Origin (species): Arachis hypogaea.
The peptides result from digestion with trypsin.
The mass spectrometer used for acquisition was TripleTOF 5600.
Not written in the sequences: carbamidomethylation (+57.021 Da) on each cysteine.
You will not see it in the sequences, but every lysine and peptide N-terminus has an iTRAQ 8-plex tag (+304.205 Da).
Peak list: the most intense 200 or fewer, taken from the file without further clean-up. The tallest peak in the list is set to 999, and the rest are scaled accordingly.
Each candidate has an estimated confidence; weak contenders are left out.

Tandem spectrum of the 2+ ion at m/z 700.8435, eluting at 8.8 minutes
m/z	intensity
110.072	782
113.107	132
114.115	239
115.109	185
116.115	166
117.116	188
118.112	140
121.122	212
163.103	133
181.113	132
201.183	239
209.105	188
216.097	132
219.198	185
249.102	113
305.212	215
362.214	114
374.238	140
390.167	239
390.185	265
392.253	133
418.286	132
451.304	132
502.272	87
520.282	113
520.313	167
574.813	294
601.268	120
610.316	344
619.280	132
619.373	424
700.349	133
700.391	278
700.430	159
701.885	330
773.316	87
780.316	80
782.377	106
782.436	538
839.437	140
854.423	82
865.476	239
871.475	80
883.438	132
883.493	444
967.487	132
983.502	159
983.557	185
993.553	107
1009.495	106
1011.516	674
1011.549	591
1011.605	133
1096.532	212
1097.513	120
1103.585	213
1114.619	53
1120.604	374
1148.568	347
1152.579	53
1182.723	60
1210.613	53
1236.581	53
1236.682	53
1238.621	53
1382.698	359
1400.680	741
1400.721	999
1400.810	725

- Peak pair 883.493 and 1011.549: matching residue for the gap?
  The difference is 128.056, which corresponds to glutamine (Q), residue mass 128.059.

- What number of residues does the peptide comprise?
  Residue count: 9.

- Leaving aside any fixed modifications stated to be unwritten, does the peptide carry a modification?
  No, none.

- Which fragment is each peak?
  390.185 -> y(3) | 619.280 -> y(5) | 1009.495 -> y(8) | 392.253 -> b(1) | 520.313 -> b(2) | 619.373 -> b(3) | 782.436 -> b(4) | 883.493 -> b(5) | 1011.549 -> b(6) | 574.813 -> b(7)++ | 610.316 -> b(8)++ | 601.268 -> y(5)-H2O | 865.476 -> b(5)-H2O | 993.553 -> b(6)-H2O | 983.557 -> a(6) | 1400.721 -> precursor | 110.072 -> Imm-H | 305.212 -> tag ion | 113.107 -> reporter ion | 114.115 -> reporter ion | 115.109 -> reporter ion | 116.115 -> reporter ion | 117.116 -> reporter ion | 118.112 -> reporter ion | 121.122 -> reporter ion

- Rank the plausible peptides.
  SQVYTQHAY
Match probability: 0.99

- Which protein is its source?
  Proteasome subunit alpha type (Ahy_A01g004655, A0A445ANY1), residues 122 to 130.

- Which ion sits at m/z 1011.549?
  The peak at m/z 1011.549 is b(6): the first 6 residues (SQVYTQ), charge 1+.

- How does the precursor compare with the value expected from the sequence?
  The calculated m/z equals 700.8592; accordingly, the error equals -22.4 ppm.

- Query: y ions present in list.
  y3, y5 and y8.